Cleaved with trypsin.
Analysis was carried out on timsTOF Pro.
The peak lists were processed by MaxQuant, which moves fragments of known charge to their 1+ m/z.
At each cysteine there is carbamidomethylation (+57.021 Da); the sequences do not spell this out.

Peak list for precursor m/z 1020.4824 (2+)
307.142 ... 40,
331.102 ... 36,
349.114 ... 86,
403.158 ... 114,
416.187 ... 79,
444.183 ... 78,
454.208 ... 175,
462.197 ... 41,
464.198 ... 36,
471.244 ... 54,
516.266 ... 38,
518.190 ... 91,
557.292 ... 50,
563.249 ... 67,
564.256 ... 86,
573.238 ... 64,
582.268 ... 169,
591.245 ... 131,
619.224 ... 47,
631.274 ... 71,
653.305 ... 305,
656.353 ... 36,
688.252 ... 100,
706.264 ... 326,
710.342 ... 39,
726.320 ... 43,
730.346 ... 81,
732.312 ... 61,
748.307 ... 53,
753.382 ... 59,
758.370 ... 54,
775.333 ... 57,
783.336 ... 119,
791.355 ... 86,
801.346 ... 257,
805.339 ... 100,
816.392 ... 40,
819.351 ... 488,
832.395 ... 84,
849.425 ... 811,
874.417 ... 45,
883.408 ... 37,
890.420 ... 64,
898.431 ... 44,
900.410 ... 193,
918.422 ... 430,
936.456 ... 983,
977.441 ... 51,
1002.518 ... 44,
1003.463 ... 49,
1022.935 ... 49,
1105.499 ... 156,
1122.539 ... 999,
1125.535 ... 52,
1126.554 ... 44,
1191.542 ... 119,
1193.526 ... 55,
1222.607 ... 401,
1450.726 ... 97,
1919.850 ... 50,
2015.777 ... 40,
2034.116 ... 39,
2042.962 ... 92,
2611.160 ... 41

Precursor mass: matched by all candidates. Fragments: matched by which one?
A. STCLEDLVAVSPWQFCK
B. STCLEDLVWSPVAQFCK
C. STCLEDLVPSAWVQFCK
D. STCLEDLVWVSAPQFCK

Option B: STCLEDLVWSPVAQFCK.

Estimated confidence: firm
Peaks accounted for:
307.14 y2
331.10 b3-H2O
349.11 b3
444.18 b4-H2O
454.21 y3
462.20 b4
471.24 int. LEDL
518.19 int. CLED
563.25 a5
564.26 y4-H2O
573.24 b5-H2O
582.27 y4
591.25 b5
653.31 y5
688.25 b6-H2O
706.26 b6
791.36 a7
801.35 b7-H2O
819.35 b7
832.40 y7-NH3
849.43 y7
890.42 a8
900.41 b8-H2O
918.42 b8
936.46 y8
1105.50 y9-NH3
1122.54 y9
1191.54 b10